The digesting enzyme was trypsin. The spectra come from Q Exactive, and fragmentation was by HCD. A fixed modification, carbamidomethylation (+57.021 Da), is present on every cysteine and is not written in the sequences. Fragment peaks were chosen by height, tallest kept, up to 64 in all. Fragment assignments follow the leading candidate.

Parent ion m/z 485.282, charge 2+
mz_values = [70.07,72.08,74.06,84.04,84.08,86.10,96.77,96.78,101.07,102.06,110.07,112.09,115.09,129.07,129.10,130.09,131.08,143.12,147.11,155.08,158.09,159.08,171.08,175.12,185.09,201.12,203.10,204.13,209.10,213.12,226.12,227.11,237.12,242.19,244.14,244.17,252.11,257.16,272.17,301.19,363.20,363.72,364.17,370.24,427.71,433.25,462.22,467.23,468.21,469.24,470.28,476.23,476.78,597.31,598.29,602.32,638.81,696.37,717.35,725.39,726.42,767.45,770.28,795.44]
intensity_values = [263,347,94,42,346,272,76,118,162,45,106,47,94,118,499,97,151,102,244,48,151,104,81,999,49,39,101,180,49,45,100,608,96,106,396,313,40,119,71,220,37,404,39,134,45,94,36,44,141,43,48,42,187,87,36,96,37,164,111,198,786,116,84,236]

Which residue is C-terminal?
Arginine, R.

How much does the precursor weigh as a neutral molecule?
968.549 Da, the result of (m/z minus 1.00728) times 2.

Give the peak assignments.
175.12 -> y1 +R, 726.42 -> y6, 363.72 -> y6^2, 244.14 -> b2 +SR, 597.31 -> b5 +PQQ, 696.37 -> b6 +V, 795.44 -> b7 +V, 158.09 -> y1-NH3, 257.16 -> y2-NH3, 433.25 -> y7-NH3^2, 227.11 -> b2-NH3, 767.45 -> a7, 226.12 -> PQ internal, 70.07 -> immonium P, 72.08 -> immonium V, 84.04 -> immonium Q-NH3, 101.07 -> immonium Q, 112.09 -> immonium R-NH3

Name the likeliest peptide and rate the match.
SRPQQVVR
Est. probability: 85%
Could also be: -

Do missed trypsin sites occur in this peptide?
None were missed.

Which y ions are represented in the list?
y1 and y6.

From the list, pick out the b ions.
b2, b5, b6 and b7.

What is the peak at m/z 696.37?
At m/z 696.37 the ion is b6, which denotes the first 6 residues (SRPQQV), charge 1+.